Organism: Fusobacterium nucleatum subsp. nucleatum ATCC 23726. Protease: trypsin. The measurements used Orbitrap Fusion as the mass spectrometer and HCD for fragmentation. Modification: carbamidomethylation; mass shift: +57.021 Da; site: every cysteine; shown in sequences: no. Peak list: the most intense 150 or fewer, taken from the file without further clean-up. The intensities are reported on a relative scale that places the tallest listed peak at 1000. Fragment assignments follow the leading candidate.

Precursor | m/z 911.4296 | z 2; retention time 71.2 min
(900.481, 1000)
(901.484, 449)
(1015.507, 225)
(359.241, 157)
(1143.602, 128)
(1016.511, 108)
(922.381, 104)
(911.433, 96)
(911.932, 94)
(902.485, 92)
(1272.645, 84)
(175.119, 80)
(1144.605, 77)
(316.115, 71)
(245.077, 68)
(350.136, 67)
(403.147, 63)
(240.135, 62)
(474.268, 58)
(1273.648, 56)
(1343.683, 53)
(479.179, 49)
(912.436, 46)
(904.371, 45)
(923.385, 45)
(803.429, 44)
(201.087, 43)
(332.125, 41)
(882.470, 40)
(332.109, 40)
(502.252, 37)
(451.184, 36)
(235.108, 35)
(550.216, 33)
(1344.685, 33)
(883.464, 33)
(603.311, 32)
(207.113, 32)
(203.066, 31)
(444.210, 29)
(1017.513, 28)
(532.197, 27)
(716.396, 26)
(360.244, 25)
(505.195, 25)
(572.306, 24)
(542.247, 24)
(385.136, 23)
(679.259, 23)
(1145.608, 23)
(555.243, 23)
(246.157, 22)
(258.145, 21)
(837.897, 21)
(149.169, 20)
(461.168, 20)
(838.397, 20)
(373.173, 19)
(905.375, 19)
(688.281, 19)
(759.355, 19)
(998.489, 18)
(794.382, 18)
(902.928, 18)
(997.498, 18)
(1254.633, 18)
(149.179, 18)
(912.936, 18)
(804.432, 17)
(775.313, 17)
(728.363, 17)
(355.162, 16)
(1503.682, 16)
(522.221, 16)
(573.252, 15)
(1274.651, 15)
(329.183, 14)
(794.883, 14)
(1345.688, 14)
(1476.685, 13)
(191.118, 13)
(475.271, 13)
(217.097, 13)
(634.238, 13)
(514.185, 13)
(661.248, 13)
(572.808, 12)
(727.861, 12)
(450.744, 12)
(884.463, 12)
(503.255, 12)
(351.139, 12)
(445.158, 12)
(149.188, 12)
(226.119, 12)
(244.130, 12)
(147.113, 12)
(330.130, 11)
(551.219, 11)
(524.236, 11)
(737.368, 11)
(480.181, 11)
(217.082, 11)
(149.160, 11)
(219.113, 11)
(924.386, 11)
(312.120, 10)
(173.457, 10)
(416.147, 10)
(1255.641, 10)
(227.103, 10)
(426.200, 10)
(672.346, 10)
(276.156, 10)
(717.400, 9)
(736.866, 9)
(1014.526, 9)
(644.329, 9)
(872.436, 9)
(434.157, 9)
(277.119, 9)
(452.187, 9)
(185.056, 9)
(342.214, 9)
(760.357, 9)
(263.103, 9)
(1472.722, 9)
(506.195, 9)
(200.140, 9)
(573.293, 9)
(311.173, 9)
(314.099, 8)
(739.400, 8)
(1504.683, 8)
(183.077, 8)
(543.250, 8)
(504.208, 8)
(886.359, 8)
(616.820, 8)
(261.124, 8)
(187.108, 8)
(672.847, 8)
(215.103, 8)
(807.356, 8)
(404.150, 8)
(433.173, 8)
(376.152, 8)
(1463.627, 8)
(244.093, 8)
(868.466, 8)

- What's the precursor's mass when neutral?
  M = (m/z − 1.00728) × 2 = 1820.845 Da.

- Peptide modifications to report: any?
  No, there is none to report.

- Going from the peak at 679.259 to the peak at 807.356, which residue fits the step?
  The match is lysine (K): gap 128.097, residue mass 128.095.

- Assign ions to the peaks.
  175.119 y1; 183.077 int. EA-H2O; 185.056 int. SD-H2O; 201.087 int. EA; 203.066 int. SD; 207.113 a2; 217.082 int. DE-CO; 217.097 b2-H2O; 235.108 b2; 240.135 int. EK-H2O; 244.130 int. KD; 245.077 int. DE; 246.157 y2; 258.145 int. EK; 311.173 int. AEK-H2O; 312.120 int. EAE-H2O; 314.099 int. SDE-H2O; 316.115 int. DEA; 329.183 int. AEK; 330.130 int. EAE; 332.109 int. SDE; 332.125 b3-H2O; 342.214 y3-NH3; 350.136 b3; 351.139 b3 M+1; 355.162 int. EKD-H2O; 359.241 y3; 360.244 y3 M+1; 373.173 int. EKD; 403.147 int. SDEA; 404.150 int. SDEA M+1; 444.210 int. AEKD; 445.158 int. DEAE; 450.744 y8^2; 451.184 a4; 452.187 a4 M+1; 461.168 b4-H2O; 474.268 y4; 475.271 y4 M+1; 479.179 b4; 480.181 b4 M+1; 522.221 a5; 542.247 int. PSLED; 543.250 int. PSLED M+1; 550.216 b5; 551.219 b5 M+1; 572.306 y10^2; 572.808 y10^2 M+1; 603.311 y5; 661.248 b6-H2O; 672.346 y12^2; 672.847 y12^2 M+1; 679.259 b6; 716.396 y6; 717.400 y6 M+1; 727.861 y13-H2O^2; 728.363 y13-H2O^2 M+1; 736.866 y13^2; 737.368 y13^2 M+1; 794.382 y14^2; 794.883 y14^2 M+1; 803.429 y7; 804.432 y7 M+1; 807.356 b7; 837.897 y15^2; 838.397 y15^2 M+1; 882.470 y8-H2O; 900.481 y8; 901.484 y8 M+1; 902.485 y8 M+2; 904.371 b8-H2O; 905.375 b8-H2O M+1; 911.433 prec^2; 911.932 prec^2 M+1; 912.436 prec^2 M+2; 912.936 prec^2 M+3; 922.381 b8; 923.385 b8 M+1; 924.386 b8 M+2; 997.498 y9-H2O; 998.489 y9-NH3; 1015.507 y9; 1016.511 y9 M+1; 1017.513 y9 M+2; 1143.602 y10; 1144.605 y10 M+1; 1145.608 y10 M+2; 1254.633 y11-H2O; 1255.641 y11-H2O M+1; 1272.645 y11; 1273.648 y11 M+1; 1274.651 y11 M+2; 1343.683 y12; 1344.685 y12 M+1; 1345.688 y12 M+2; 1463.627 b13; 1472.722 y13

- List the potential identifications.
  {"FSDEAEKDPSLEDLAR": "99%"}

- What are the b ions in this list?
  b2, b3, b4, b5, b6, b7, b8 and b13.

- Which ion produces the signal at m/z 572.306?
  m/z: 572.306 | Ion: y10^2 | Description: the last 10 residues (KDPSLEDLAR), charge 2+

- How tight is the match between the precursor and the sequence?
  The theoretical m/z is 911.4287, which gives an error of +1.0 ppm.

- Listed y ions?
  y1, y2, y3, y4, y5, y6, y7, y8, y9, y10, y11, y12, y13, y14 and y15.